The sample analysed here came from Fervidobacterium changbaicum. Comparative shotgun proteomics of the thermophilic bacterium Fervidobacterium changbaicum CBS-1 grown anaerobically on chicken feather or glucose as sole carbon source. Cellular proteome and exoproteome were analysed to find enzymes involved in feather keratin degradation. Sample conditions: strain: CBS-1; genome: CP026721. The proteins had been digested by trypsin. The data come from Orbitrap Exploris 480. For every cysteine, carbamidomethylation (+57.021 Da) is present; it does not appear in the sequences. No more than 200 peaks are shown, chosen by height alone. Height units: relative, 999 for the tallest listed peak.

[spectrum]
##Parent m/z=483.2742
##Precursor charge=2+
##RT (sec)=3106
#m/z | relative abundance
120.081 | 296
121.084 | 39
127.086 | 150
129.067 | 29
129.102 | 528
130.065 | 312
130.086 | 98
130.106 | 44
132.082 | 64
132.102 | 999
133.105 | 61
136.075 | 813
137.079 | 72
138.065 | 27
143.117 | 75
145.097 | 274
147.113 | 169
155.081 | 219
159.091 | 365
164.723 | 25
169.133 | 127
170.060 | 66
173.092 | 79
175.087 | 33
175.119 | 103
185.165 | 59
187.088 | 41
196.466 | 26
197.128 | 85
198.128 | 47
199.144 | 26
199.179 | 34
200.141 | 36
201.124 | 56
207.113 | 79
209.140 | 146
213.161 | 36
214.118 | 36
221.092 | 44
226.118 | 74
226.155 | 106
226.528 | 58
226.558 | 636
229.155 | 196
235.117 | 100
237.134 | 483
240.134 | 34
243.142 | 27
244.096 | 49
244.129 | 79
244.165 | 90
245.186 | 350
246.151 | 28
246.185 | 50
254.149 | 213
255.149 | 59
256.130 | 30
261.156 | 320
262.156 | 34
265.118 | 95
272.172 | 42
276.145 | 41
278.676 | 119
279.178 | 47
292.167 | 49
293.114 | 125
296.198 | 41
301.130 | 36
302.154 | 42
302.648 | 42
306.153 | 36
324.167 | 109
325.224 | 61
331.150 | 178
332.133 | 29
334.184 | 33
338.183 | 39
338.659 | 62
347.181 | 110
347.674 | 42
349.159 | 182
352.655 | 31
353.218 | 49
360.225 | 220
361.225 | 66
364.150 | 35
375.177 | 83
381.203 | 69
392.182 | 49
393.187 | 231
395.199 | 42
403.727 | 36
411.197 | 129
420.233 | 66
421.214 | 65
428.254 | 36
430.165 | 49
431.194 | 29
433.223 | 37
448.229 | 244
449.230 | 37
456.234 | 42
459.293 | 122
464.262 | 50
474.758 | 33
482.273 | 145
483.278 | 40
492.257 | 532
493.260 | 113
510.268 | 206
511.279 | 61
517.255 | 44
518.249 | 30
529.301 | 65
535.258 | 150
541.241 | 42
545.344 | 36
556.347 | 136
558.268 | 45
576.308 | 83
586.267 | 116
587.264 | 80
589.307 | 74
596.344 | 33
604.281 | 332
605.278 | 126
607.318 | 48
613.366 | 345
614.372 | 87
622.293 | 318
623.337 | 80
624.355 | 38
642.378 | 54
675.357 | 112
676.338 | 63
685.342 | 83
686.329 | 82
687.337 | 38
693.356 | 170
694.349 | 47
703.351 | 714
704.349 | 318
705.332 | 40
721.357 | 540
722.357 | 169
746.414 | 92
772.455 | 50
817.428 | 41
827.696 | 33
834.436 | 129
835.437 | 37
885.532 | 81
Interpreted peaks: 132.102: y1 +L, 245.186: y2 +I, 349.159: b3 +NPH, 448.229: b4 +V, 535.258: b5 +S, 622.293: b6 +S, 721.357: b7 +V, 834.436: b8 +I, 331.150: b3-H2O, 332.133: b3-NH3, 431.194: b4-NH3, 517.255: b5-H2O, 604.281: b6-H2O, 302.648: b6-H2O++, 703.351: b7-H2O, 817.428: b8-NH3, 420.233: a4, 474.758: precursor-NH3++, 306.153: int. HVS-H2O, 324.167: int. HVS, 334.184: int. PHV, 411.197: int. HVSS, 421.214: int. PHVS, 607.318: int. PHVSSV, 133.105: y1 13C, 449.230: b4 13C, 704.349: b7-H2O 13C, 722.357: b7 13C, 835.437: b8 13C
Call: NPHVSSVIL
Estimated confidence: confident
Lower-ranked matches: none close
Modifications: none
Chemical formula: C43H72N12O13
Mass error: -0.3 ppm
Share of listed intensity explained: 29%
Bonds covered: 6 of 8
Protein match: Aldo/keto reductase (CBS1_02535, A0ABX5QQV1)
Organism: Fervidobacterium changbaicum
Neutral mass: 964.534 Da